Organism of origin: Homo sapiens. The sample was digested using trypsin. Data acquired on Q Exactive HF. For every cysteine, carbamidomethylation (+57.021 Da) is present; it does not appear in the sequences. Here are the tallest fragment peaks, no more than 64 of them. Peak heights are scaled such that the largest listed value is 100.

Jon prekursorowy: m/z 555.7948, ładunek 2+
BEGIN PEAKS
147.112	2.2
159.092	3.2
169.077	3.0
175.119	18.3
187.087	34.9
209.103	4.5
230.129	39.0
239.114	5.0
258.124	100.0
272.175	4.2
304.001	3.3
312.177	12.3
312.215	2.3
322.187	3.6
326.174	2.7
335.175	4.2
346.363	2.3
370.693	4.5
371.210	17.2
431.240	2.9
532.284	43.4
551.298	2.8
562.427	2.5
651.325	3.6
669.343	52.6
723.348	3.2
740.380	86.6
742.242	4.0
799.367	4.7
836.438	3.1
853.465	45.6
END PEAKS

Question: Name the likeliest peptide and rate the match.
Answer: AWIAHTQQR
Posterior probability: 0.99
Could also be: nothing close

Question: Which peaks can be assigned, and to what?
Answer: 175.12 -> y1+, 431.24 -> y3+, 532.28 -> y4+, 669.34 -> y5+, 335.18 -> y5++, 740.38 -> y6+, 370.69 -> y6++, 853.47 -> y7+, 258.12 -> b2+, 371.21 -> b3+, 326.17 -> y5-H2O++, 723.35 -> y6-NH3+, 836.44 -> y7-NH3+, 230.13 -> a2+, 209.10 -> AH internal, 239.11 -> HT internal, 322.19 -> IAH internal, 159.09 -> Imm-W

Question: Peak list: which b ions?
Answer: b2 and b3.